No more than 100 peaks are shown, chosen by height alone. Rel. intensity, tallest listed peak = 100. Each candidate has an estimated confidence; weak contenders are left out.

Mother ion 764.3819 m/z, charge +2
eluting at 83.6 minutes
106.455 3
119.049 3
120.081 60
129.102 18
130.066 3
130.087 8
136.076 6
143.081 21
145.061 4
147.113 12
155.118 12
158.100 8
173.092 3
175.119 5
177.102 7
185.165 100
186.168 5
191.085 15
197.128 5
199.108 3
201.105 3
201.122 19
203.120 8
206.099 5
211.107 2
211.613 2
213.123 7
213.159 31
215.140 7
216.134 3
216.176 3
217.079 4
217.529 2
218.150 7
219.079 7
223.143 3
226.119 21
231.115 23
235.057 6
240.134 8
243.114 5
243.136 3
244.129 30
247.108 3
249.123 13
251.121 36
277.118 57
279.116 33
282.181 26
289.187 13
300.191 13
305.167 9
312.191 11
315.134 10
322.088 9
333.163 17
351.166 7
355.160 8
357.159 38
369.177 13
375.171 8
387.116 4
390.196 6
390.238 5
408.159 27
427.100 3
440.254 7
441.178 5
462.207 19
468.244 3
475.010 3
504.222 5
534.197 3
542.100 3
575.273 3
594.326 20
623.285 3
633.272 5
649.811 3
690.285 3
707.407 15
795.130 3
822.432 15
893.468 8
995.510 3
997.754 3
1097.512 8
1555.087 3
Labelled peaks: y1 147.113, y2 218.150, y3 289.187, y4 390.238, y6 594.326, y7 707.407, y8 822.432, y9 893.468, b2 213.159, b3 300.191, y1-H2O 129.102, y1-NH3 130.087, y2-NH3 201.122, b3-H2O 282.181, a2 185.165, TAA-H2O internal 226.119, TAA internal 244.129, SMC internal 322.088, imm(F) 120.081, a2 13C 186.168
Candidate: VLSMCTADLGFTAAK [99%]
Calculated mass: 1526.7473 Da | Precursor mass error: +1.3 ppm | Explained intensity: 43% | Bonds covered: 10 of 14 | Taxon: Priestia megaterium | Measured neutral mass: 1526.749 Da | Order not fixed by the main ion series: V1-L2, M4-T6, G10-F11

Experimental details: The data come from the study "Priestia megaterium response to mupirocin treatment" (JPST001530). The sample was obtained from Priestia megaterium NBRC 15308 = ATCC 14581. Sample details: strain: NBRC 15308 (ATCC 14581). Digestion was done with trypsin. Note that the instrument was Q Exactive.